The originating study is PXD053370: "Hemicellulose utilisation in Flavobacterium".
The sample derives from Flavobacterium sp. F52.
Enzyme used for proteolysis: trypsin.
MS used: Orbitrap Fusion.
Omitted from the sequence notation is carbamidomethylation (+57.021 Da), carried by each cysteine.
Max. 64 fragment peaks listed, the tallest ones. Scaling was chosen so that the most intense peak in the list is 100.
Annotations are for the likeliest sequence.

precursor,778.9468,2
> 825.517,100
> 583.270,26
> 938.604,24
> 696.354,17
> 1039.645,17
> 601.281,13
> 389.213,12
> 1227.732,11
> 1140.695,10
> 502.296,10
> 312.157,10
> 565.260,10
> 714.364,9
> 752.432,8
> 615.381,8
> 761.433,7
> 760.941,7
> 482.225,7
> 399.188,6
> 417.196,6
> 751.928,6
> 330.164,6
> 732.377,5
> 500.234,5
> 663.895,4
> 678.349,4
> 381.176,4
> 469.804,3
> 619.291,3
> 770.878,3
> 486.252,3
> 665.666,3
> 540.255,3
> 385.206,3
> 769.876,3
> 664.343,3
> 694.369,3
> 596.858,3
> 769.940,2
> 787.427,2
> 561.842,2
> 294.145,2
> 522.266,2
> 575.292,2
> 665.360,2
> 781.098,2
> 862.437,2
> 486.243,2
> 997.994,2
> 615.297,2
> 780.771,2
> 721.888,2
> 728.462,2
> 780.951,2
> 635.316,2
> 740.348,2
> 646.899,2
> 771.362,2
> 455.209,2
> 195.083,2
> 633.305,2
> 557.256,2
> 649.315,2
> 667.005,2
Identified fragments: 312.157 is b3-H2O, 330.164 is b3, 389.213 is y4, 399.188 is b4-H2O, 417.196 is b4, 469.804 is y9++, 500.234 is b5-H2O, 502.296 is y5, 561.842 is y11-H2O++, 601.281 is b6-H2O, 615.381 is y6, 619.291 is b6, 663.895 is y13++, 714.364 is b7-H2O, 728.462 is y7, 732.377 is b7, 769.940 is prec-H2O++, 825.517 is y8, 938.604 is y9, 1039.645 is y10, 1140.695 is y11, 1227.732 is y12
Top candidate: ETVSTTLPLIIGGQK
Probability correct: 99%
Formula: C69H121N17O23
Monoisotopic mass: 1555.8821 Da
Precursor error: -2.0 ppm
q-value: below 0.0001
Neutral mass: 1555.879 Da
Order not shown by the fragments: E1-T2, G12-K15